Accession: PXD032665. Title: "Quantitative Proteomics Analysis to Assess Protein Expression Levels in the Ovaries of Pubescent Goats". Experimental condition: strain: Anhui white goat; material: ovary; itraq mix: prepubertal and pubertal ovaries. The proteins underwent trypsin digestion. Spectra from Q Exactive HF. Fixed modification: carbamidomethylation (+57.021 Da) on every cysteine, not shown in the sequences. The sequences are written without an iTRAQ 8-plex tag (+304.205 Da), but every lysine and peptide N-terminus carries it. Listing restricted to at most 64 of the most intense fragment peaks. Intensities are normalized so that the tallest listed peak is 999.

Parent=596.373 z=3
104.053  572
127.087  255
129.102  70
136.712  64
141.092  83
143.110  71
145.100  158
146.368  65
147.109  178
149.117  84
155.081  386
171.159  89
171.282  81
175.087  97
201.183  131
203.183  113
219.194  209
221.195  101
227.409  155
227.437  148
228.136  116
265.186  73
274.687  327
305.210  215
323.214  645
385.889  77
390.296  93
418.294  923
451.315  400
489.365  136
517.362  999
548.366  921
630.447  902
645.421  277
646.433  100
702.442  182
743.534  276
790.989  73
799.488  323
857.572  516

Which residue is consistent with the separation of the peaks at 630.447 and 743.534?
The difference is 113.087, which corresponds to leucine or isoleucine (L/I), residue mass 113.084.

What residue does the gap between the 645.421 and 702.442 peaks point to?
For a gap of 57.021, the match is glycine (G), with residue mass 57.021.

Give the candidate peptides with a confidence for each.
* LVLLNMPGPPK | 99%

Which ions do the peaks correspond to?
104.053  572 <Imm-M>
127.087  255 <internal PG-CO>
129.102  70 <unknown>
136.712  64 <unknown>
141.092  83 <unknown>
143.110  71 <unknown>
145.100  158 <unknown>
146.368  65 <unknown>
147.109  178 <unknown>
149.117  84 <unknown>
155.081  386 <internal PG>
171.159  89 <unknown>
171.282  81 <unknown>
175.087  97 <unknown>
201.183  131 <unknown>
203.183  113 <unknown>
219.194  209 <unknown>
221.195  101 <unknown>
227.409  155 <unknown>
227.437  148 <unknown>
228.136  116 <unknown>
265.186  73 <unknown>
274.687  327 <y_2^2+>
305.210  215 <cleaved tag>
323.214  645 <y_3^2+>
385.889  77 <unknown>
390.296  93 <a_1>
418.294  923 <b_1>
451.315  400 <y_1>
489.365  136 <a_2>
517.362  999 <b_2>
548.366  921 <y_2>
630.447  902 <b_3>
645.421  277 <y_3>
646.433  100 <unknown>
702.442  182 <y_4>
743.534  276 <b_4>
790.989  73 <unknown>
799.488  323 <y_5>
857.572  516 <b_5>

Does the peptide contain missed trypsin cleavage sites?
No site was missed.

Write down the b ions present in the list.
b1, b2, b3, b4 and b5.

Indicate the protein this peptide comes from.
Solute carrier family 12 member 7 (SLC12A7, A0A452F7I3), residues 1064 to 1074; it is shared, with other genes numbering 1.

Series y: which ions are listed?
y1, y2, y3, y4 and y5.